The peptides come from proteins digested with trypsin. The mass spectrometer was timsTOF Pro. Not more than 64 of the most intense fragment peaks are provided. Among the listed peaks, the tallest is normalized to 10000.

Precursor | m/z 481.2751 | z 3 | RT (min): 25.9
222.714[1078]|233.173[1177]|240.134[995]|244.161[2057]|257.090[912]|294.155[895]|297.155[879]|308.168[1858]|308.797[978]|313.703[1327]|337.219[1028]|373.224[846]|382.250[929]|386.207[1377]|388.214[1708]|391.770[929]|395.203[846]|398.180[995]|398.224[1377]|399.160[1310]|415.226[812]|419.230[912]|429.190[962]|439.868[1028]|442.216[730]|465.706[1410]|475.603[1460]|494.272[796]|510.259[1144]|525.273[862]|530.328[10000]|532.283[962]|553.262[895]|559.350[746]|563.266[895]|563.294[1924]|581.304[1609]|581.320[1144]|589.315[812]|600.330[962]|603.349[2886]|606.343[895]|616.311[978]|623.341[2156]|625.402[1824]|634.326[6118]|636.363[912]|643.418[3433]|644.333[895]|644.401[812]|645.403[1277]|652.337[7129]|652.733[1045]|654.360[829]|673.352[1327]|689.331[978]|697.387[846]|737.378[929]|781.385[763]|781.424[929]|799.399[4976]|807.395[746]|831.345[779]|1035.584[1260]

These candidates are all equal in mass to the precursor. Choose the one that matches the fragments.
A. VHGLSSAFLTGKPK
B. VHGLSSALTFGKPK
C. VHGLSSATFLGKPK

Best fit: A
b and y ions matched in the spectrum: 9 for A, 6 for B and 6 for C.

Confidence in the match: confident, 98%
Fragment matches:
530.328 → y5
652.337 → b7
634.326 → b7-H2O
799.399 → b8
643.418 → y6
603.349 → y12^2
563.294 → b6-H2O
625.402 → y6-H2O
581.304 → b6
475.603 → precursor-NH3^3
313.703 → y6-NH3^2
1035.584 → y10
419.230 → internal SAFL
294.155 → b3
395.203 → internal HGLS
494.272 → b5
781.385 → b8-H2O